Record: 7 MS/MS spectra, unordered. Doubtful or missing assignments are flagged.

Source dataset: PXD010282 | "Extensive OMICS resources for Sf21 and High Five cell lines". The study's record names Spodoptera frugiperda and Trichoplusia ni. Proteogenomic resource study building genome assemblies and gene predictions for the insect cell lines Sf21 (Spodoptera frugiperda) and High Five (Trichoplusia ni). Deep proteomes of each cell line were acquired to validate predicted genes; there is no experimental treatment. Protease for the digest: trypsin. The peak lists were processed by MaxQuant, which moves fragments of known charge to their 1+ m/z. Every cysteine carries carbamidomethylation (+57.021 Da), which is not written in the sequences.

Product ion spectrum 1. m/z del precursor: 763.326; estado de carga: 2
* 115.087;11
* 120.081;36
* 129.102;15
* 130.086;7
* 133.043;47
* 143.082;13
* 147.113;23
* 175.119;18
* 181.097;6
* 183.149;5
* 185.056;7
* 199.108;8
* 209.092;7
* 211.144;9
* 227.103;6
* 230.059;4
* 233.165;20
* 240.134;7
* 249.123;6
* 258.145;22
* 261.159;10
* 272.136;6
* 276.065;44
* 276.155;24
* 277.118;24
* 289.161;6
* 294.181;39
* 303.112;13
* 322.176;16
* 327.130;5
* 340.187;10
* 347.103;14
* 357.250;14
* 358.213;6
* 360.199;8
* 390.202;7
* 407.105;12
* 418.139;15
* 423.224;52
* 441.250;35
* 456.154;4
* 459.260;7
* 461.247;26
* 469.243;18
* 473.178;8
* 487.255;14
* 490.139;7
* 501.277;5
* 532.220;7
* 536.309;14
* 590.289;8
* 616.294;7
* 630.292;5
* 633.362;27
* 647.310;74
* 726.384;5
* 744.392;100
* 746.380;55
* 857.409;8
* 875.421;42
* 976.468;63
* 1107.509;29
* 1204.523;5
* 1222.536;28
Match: AACDMTEVGETANR at M+1
Est. probability: 0.99
Chemical formula: C58H97N19O25S2
Theoretical neutral mass: 1523.6344 Da
Matched intensity: 42%
Backbone bonds with an ion: 12 of 13
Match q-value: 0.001
Observed mass: 1524.637 Da (M+1 peak)
Ions assigned:
y6: 647.310
y9: 976.468
y7: 746.380
Imm-C(cam): 133.043
y8: 875.421
y10: 1107.509
y11: 1222.536
y4: 461.247
y1: 175.119
b4: 418.139
ACD internal: 347.103
b3: 303.112
b2: 143.082
CDM internal: 407.105
a2: 115.087
y3: 360.199
y5: 590.289
y8-18: 857.409
y2: 289.161
y2-17: 272.136
y11-18: 1204.523

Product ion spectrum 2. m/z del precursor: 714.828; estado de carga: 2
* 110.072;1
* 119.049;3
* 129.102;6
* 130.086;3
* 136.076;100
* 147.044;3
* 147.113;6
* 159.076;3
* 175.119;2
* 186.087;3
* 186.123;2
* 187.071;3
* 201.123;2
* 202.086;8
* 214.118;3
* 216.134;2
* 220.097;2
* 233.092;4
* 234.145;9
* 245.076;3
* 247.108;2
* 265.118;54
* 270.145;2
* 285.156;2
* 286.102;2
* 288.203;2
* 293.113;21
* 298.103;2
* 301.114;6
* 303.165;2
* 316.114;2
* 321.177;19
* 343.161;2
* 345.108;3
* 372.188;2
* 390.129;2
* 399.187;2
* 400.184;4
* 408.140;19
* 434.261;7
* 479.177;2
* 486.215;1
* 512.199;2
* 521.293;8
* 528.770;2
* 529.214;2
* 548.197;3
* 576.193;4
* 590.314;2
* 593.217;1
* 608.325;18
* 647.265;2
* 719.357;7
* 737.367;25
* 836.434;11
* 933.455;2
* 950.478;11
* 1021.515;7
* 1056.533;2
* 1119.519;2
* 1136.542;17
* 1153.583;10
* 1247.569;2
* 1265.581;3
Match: YEDANVESSLSSK
Est. probability: 0.99
Chemical formula: C59H93N15O26
Theoretical neutral mass: 1427.6416 Da
Matched intensity: 87%
Backbone bonds with an ion: 12 of 12
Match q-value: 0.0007
Observed mass: 1427.641 Da
Ions assigned:
Imm-Y: 136.076
a2: 265.118
y7: 737.367
b2: 293.113
b3: 408.140
y3: 321.177
y6: 608.325
y11: 1136.542
y9: 950.478
y8: 836.434
y2: 234.145
y5: 521.293
y4: 434.261
y10: 1021.515
y7-18: 719.357
DAN internal: 301.114
y1: 147.113
y1-18: 129.102
DANV internal: 400.184
b5-17: 576.193
DA internal: 187.071
AN internal: 186.087
y12: 1265.581
y1-17: 130.086
NV internal: 214.118
DA-28 internal: 159.076
ED internal: 245.076
b4: 479.177
NV-28 internal: 186.123
y9-17: 933.455
y11-17: 1119.519
y2-18: 216.134
y12-18: 1247.569
EDA internal: 316.114
y6-18: 590.314
ANV internal: 285.156
y3-18: 303.165
b3-18: 390.129
SL internal: 201.123
EDA-18 internal: 298.103
NVE internal: 343.161
b5: 593.217

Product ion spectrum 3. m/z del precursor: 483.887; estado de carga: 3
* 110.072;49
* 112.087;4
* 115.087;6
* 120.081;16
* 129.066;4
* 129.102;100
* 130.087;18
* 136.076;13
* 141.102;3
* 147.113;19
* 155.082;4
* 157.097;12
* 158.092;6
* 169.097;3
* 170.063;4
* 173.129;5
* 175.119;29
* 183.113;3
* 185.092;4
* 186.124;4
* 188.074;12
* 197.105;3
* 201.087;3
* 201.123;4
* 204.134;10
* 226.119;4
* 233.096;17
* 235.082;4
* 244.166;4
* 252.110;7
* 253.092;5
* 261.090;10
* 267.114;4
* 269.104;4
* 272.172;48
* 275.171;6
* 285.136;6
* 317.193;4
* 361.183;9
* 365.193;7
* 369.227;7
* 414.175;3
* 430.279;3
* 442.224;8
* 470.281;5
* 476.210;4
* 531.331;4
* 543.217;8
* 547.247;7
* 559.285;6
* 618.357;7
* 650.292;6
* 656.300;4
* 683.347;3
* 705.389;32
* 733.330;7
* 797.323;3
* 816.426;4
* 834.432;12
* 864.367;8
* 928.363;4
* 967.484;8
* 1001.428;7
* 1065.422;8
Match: GVLNHMM[Oxidation]SCQAGK at M+1
Est. probability: 0.90
Competing matches: GVLNHM[Oxidation]MSCQAGK at M+1 (0.05)
Chemical formula: C57H97N19O19S3
Theoretical neutral mass: 1447.6370 Da
Matched intensity: 42%
Backbone bonds with an ion: 8 of 12
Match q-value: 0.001
Observed mass: 1448.639 Da (M+1 peak)
Ions assigned (best match):
a2: 129.102
Imm-H: 110.072
y1: 147.113
y1-17: 130.087
b2: 157.097
y2: 204.134
y9: 1065.422
y8-64: 864.367
y7-64: 733.330
y9-64: 1001.428
LNH internal: 365.193
y3: 275.171
y6: 650.292
y8: 928.363
y2-18: 186.124
y7: 797.323

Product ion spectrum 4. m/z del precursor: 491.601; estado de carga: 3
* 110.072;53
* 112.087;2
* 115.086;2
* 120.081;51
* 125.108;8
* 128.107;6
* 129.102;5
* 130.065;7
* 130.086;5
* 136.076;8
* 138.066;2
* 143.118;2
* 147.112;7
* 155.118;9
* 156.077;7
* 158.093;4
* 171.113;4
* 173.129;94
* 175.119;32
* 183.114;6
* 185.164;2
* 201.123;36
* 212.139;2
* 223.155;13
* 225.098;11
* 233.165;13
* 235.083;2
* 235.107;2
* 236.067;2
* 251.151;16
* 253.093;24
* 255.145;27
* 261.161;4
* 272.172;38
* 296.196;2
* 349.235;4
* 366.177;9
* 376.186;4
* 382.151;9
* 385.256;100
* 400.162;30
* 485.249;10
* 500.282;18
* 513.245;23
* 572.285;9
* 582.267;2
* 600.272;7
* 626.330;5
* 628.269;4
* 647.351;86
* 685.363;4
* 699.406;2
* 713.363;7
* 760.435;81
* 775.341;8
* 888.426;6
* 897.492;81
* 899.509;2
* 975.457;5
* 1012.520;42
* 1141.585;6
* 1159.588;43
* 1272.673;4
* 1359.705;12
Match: LSIFDHLFDIPR
Est. probability: 0.99
Chemical formula: C70H105N17O18
Theoretical neutral mass: 1471.7823 Da
Matched intensity: 86%
Backbone bonds with an ion: 11 of 11
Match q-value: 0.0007
Observed mass: 1471.781 Da
Ions assigned:
y3: 385.256
a2: 173.129
y5: 647.351
y7: 897.492
y6: 760.435
Imm-H: 110.072
Imm-F: 120.081
y9: 1159.588
y8: 1012.520
y2: 272.172
b2: 201.123
y1: 175.119
FDH internal: 400.162
y2-17: 255.145
DH internal: 253.093
IFDH internal: 513.245
y4: 500.282
HL internal: 251.151
IF-28 internal: 233.165
HL-28 internal: 223.155
y11: 1359.705
DH-28 internal: 225.098
DHL internal: 366.177
b6: 713.363
y9-18: 1141.585
b2-18: 183.114
IFD internal: 376.186
IF internal: 261.161
y1-17: 158.093
a6: 685.363
y10: 1272.673
Imm-R-17: 112.087
b3-18: 296.196

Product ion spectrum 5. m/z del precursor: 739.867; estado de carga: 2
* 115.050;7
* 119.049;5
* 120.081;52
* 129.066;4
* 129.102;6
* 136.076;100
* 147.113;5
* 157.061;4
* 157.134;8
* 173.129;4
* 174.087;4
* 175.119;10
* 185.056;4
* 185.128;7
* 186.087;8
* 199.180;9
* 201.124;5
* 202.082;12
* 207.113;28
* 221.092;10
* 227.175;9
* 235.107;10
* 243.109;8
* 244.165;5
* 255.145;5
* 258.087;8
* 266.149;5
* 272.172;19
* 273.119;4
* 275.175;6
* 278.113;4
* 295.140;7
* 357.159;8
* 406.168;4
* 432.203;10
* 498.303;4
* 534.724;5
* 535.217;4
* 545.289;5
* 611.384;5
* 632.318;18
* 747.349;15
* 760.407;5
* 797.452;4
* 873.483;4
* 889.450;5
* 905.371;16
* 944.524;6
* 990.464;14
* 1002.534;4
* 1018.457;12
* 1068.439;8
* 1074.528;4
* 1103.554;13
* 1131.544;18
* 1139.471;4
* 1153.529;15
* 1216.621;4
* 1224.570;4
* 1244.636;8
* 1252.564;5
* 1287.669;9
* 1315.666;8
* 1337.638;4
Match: LLLAYGGQEFD[Dehydrated]DR
Est. probability: 0.20
Competing matches: LLLAYGGQE[Dehydrated]FDDR (0.10); anything else (0.70)
Observed mass: 1477.719 Da
Ions assigned (best match):
Imm-Y: 136.076
Imm-F: 120.081
y8: 905.371
y1: 175.119
b2: 227.175
a2: 199.180
y9: 1068.439
GGQ internal: 243.109
y9^2+: 534.724
y11: 1252.564
YGG internal: 278.113
y2-17: 273.119
y10: 1139.471

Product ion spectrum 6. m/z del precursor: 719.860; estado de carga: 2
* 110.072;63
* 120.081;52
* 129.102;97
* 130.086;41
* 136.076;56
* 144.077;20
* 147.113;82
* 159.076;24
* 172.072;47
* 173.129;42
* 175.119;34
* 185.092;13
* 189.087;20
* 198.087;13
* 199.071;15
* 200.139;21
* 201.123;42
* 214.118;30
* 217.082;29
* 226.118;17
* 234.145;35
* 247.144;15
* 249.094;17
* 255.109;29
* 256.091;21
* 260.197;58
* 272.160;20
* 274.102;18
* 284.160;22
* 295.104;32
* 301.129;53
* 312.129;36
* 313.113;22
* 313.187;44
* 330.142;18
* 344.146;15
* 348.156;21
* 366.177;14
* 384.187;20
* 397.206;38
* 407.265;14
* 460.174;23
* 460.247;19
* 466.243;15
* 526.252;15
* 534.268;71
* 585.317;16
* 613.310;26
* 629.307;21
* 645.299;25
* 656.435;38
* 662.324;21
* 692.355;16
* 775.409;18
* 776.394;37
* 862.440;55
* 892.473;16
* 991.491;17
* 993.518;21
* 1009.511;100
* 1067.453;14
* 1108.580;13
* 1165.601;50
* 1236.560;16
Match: NGTGVFSLQHYSK at M+1
Est. probability: 0.99
Chemical formula: C64H96N18O20
Theoretical neutral mass: 1436.7048 Da
Matched intensity: 63%
Backbone bonds with an ion: 11 of 12
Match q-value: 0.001
Observed mass: 1437.705 Da (M+1 peak)
Ions assigned:
y8: 1009.511
y1-18: 129.102
y1: 147.113
y4: 534.268
Imm-H: 110.072
Imm-Y: 136.076
y7: 862.440
HY internal: 301.129
Imm-F: 120.081
y10: 1165.601
b2: 172.072
SL internal: 201.123
SL-28 internal: 173.129
y1-17: 130.086
y3: 397.206
b8: 776.394
b4-18: 312.129
y2: 234.145
b3-18: 255.109
b7-18: 645.299
GT internal: 159.076
b4-17: 313.113
b3-17: 256.091
y5: 662.324
a2: 144.077
b4: 330.142
y6: 775.409
y8-18: 991.491
VF internal: 247.144
SLQH internal: 466.243
y9: 1108.580

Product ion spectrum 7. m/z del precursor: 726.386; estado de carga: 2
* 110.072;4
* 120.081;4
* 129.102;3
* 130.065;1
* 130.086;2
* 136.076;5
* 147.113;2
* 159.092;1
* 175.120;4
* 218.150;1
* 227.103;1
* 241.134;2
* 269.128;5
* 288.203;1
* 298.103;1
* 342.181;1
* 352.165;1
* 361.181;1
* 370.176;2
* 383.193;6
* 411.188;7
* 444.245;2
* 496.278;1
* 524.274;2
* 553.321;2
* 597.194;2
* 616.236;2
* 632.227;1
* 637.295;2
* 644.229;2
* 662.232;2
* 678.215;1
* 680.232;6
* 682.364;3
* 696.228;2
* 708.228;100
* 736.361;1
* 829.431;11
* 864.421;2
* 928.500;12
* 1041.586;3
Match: ED[Dehydrated]ALIVFEQHIR
Est. probability: 0.75
Competing matches: E[Dehydrated]DALIVFEQHIR (0.15); anything else (0.10)
Observed mass: 1450.757 Da
Ions assigned (best match):
y7: 928.500
y6: 829.431
b4: 411.188
a4: 383.193
y1: 175.120
Imm-H: 110.072
Imm-F: 120.081
y8: 1041.586
y5: 682.364
y4: 553.321
b5: 524.274
y2: 288.203
b3: 298.103
a5: 496.278